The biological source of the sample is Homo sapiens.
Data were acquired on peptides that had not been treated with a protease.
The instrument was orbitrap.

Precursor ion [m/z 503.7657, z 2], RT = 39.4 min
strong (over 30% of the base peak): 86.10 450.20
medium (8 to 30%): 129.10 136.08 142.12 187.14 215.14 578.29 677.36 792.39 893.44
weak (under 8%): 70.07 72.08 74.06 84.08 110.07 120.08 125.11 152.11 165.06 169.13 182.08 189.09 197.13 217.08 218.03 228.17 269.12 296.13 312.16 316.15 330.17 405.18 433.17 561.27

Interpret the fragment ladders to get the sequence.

The precursor, m/z 503.7657 with charge state 2+, has neutral mass 1005.517 Da.

y series, C-terminal end first, starting from the mass of water plus a proton (19.018):
y1 182.08: +163.06 = Y
y2 296.13: +114.05 = N
y4 450.20: +154.07 = a gap consistent with G + P
y5 578.29: +128.09 = K
y6 677.36: +99.07 = V
y7 792.39: +115.03 = D
y8 893.44: +101.05 = T
What remains between the final y ion and the whole peptide (MH+)? 113.08 = L/I

Here is the b series, read from the N-terminus and starting from a proton (1.007):
b2 215.14: +214.13 = a gap consistent with L/I + T
b3 330.17: +115.03 = D

From these steps alone: LTDVK<154.07>NY. Any L could be I.

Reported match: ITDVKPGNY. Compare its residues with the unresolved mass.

154.07: PG, 154.074 by calculation
The peptide's calculated mass is 1005.513 Da.

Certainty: 99%
Fragment assignments:
imm. P: 70.07
imm. V: 72.08
imm. T: 74.06
imm. K-NH3: 84.08
imm. L/I: 86.10
imm. Y: 136.08
y1: 182.08
a2: 187.14
internal-TD-CO: 189.09
b2-H2O: 197.13
b2: 215.14
internal-TD: 217.08
internal-VK: 228.17
internal-PGN: 269.12
y2: 296.13
b3-H2O: 312.16
internal-TDV: 316.15
b3: 330.17
y4-NH3: 433.17
y4: 450.20
y5-NH3: 561.27
y5: 578.29
y6: 677.36
y7: 792.39
y8: 893.44